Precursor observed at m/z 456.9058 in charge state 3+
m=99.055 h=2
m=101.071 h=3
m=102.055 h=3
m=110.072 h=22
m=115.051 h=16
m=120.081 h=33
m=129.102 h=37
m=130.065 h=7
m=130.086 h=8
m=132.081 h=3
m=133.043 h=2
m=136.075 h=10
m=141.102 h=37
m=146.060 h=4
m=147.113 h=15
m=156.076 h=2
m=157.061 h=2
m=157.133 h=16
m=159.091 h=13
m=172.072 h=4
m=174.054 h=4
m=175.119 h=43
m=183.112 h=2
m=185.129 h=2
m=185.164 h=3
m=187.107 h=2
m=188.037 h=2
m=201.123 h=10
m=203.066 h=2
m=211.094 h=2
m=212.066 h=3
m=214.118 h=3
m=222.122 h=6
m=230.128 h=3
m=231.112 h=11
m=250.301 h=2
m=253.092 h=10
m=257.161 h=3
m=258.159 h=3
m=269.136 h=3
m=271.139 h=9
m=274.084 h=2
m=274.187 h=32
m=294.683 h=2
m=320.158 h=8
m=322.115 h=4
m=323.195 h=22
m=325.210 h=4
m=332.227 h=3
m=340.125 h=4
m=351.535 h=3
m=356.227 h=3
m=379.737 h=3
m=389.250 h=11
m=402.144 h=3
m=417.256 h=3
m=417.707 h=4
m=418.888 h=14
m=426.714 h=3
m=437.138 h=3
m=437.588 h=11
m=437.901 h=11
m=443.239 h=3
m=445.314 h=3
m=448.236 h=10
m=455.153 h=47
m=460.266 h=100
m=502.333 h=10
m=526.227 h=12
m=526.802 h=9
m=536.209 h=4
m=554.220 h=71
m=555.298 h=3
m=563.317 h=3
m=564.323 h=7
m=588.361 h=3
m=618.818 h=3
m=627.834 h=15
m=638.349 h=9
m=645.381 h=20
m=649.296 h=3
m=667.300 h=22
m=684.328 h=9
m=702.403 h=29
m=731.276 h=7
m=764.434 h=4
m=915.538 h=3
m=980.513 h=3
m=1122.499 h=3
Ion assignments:
  175.119 y1 +R
  274.187 y2 +V
  460.266 y3 +W
  702.403 y4 +K[+114.0429]
  203.066 b2 +SD
  340.125 b3 +H
  455.153 b4 +D
  554.220 b5 +V
  667.300 b6 +I
  257.161 y2-NH3
  443.239 y3-NH3
  222.122 y3-NH3(2+)
  322.115 b3-H2O
  437.138 b4-H2O
  536.209 b5-H2O
  649.296 b6-H2O
  526.227 a5
  253.092 DH internal
  356.227 IK[+114.0429] internal
  110.072 immonium H
  159.091 immonium W
Proposed peptides: {"SDHDVIK[+114.0429]WVR": "secure, 99%"}
PTMs: a diglycine remnant of ubiquitin on K7
Elemental formula: C60H93N19O18
Calculated mass: 1367.6946 Da
Precursor mass error: +0.7 ppm
Share of listed intensity explained: 47%
From protein: AP-2 complex subunit mu (Ap2m1, P84091)
Protein positions: 414-423
Organism: Mus musculus
Neutral mass: 1367.696 Da
Peptide ends: one end was not made by the enzyme

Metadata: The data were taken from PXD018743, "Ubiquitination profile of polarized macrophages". The sample material stems from Mus musculus. Sample conditions: material: macrophages; treatment: interleukin-4; extract: K-ε-GG ubiquitin remnant peptide enrichment. The protein sample was treated with trypsin for digestion. Acquisition: HCD on Q Exactive.